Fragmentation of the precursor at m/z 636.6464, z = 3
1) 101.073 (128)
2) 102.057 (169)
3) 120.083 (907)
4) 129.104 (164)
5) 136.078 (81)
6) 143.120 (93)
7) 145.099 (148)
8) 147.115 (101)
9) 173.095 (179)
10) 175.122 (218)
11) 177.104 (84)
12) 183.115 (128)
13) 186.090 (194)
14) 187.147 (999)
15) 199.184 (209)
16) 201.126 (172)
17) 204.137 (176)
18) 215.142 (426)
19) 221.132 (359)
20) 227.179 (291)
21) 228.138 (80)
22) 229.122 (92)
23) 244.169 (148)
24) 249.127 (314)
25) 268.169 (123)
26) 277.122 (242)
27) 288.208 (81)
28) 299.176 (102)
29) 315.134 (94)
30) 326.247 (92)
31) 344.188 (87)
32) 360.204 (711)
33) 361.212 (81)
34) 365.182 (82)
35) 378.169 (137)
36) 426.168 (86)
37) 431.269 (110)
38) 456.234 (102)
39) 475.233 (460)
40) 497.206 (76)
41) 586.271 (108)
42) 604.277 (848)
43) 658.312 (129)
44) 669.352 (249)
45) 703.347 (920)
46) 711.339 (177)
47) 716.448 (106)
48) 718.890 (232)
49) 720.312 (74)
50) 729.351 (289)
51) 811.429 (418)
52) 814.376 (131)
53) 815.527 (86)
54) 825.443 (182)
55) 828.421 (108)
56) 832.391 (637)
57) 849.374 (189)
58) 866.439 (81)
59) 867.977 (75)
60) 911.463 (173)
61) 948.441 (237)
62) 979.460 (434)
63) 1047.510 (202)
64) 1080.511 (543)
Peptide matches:
- TLEEGQAVTFEVEDGQR	99%
Monoisotopic mass: 1906.8908 Da
Intensity explained: 69%
Backbone bonds with an ion: 12 of 16
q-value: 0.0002
Taxon: Brochothrix thermosphacta
Measured neutral mass: 1906.917 Da
Order not fixed by the main ion series: T1-L2, E4-Q6, G15-Q16
Annotated peaks:
1) 101.073 (128) immonium Q
2) 102.057 (169) immonium E
3) 120.083 (907) immonium F
4) 129.104 (164) n/a
5) 136.078 (81) n/a
6) 143.120 (93) n/a
7) 145.099 (148) n/a
8) 147.115 (101) n/a
9) 173.095 (179) n/a
10) 175.122 (218) y_1
11) 177.104 (84) n/a
12) 183.115 (128) int. VT-18
13) 186.090 (194) int. GQ
14) 187.147 (999) a_2
15) 199.184 (209) n/a
16) 201.126 (172) int. VT
17) 204.137 (176) n/a
18) 215.142 (426) b_2
19) 221.132 (359) int. TF-28
20) 227.179 (291) n/a
21) 228.138 (80) n/a
22) 229.122 (92) int. EV
23) 244.169 (148) n/a
24) 249.127 (314) int. TF
25) 268.169 (123) n/a
26) 277.122 (242) int. FE
27) 288.208 (81) n/a
28) 299.176 (102) int. QAV
29) 315.134 (94) int. EGQ
30) 326.247 (92) n/a
31) 344.188 (87) b_3
32) 360.204 (711) y_3
33) 361.212 (81) n/a
34) 365.182 (82) n/a
35) 378.169 (137) int. TFE
36) 426.168 (86) n/a
37) 431.269 (110) n/a
38) 456.234 (102) n/a
39) 475.233 (460) y_4
40) 497.206 (76) n/a
41) 586.271 (108) y_5-18
42) 604.277 (848) y_5
43) 658.312 (129) b_6
44) 669.352 (249) n/a
45) 703.347 (920) y_6
46) 711.339 (177) b_7-18
47) 716.448 (106) n/a
48) 718.890 (232) n/a
49) 720.312 (74) n/a
50) 729.351 (289) b_7
51) 811.429 (418) n/a
52) 814.376 (131) y_7-18
53) 815.527 (86) n/a
54) 825.443 (182) n/a
55) 828.421 (108) b_8
56) 832.391 (637) y_7
57) 849.374 (189) n/a
58) 866.439 (81) n/a
59) 867.977 (75) n/a
60) 911.463 (173) b_9-18
61) 948.441 (237) n/a
62) 979.460 (434) y_8
63) 1047.510 (202) n/a
64) 1080.511 (543) y_9

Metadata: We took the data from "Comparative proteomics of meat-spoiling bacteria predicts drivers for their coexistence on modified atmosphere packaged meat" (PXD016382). Recorded for this sample: material: bacterial cells; medium: meat simulation medium; time: exponential growth phase. Digested with trypsin. Instrument = Q Exactive HF-X; fragmentation = HCD.